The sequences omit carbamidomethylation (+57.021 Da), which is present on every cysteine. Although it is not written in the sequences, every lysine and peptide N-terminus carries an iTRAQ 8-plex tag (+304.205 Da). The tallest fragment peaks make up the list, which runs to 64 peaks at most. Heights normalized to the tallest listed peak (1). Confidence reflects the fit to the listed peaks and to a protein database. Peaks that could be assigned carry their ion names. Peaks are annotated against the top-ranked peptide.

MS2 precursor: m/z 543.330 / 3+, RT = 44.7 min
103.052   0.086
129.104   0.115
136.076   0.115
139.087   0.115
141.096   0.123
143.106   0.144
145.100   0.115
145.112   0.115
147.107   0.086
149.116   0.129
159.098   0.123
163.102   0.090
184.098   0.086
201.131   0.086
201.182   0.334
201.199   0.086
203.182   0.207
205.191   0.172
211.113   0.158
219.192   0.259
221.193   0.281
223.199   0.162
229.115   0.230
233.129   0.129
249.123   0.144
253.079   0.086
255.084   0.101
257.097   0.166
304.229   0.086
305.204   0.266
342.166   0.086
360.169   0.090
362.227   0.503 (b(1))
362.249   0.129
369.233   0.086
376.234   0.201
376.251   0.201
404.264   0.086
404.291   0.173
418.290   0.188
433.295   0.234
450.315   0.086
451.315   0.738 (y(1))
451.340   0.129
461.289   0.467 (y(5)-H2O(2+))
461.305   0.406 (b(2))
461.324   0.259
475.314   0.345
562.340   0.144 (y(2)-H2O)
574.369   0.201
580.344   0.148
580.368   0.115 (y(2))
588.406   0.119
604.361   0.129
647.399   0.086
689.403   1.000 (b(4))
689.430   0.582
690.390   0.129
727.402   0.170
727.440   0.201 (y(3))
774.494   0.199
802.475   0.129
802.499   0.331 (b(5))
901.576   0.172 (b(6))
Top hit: GVIDLVFEK (high, 99%)
Elemental formula: C62[13C]14H126N16[15N]2O20; Calculated monoisotopic mass: 1626.9806 Da; Matched intensity: 32%; Cleavages seen: 7 of 8; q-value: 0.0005; Species: Felis catus; Precursor neutral mass: 1626.968 Da; Residues whose order the peaks leave open: I3-D4

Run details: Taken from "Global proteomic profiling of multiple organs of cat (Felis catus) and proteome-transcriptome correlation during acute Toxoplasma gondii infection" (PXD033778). organism=Felis catus. Sample conditions: time: 7 days post-infection. Digest: trypsin. Instrument of acquisition: TripleTOF 5600.